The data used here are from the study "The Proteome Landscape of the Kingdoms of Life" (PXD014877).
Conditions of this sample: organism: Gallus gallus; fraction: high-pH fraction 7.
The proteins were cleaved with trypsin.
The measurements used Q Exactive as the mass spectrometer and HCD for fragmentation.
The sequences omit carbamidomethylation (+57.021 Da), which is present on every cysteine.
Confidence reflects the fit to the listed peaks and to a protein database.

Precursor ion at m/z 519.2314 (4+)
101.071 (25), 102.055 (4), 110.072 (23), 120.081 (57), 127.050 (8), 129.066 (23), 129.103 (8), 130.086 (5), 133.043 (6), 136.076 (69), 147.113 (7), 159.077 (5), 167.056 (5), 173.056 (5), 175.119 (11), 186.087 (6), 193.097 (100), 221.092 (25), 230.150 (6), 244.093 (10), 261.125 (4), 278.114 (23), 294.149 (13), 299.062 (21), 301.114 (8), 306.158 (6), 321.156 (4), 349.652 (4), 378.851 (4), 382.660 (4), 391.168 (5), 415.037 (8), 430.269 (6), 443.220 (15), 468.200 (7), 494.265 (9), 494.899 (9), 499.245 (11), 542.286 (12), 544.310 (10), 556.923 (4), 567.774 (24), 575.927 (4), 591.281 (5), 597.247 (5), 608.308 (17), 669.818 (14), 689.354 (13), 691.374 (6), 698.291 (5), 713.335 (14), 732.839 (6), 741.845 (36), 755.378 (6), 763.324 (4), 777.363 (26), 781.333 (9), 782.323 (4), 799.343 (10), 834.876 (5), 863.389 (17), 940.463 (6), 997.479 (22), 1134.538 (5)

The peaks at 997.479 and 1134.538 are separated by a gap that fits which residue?
With a residue mass of 137.059, histidine (H) matches the gap of 137.059.

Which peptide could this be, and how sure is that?
GYGAGDAGSGFHGGGHFVHMR, 0.99

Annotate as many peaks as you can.
int. GA-CO	101.071
Imm-H	110.072
Imm-F	120.081
int. GA	129.066
Imm-Y	136.076
int. GD	173.056
y1	175.119
int. GAG	186.087
a2	193.097
b2	221.092
int. AGD	244.093
b3	278.114
int. GAGD	301.114
y2	306.158
y10^3	378.851
y3	443.220
y14^3	494.899
y9^2	499.245
y4	542.286
y16^3	556.923
y10^2	567.774
y17^3	575.927
y12^2	669.818
y5	689.354
y13^2	713.335
y14-H2O^2	732.839
y14^2	741.845
y15^2	777.363
y16^2	834.876
y17^2	863.389
y8	940.463
y9	997.479
y10	1134.538

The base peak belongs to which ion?
The peak at m/z 193.097 comes from a2, that is, the first 2 residues (GY), charge 1+, minus CO.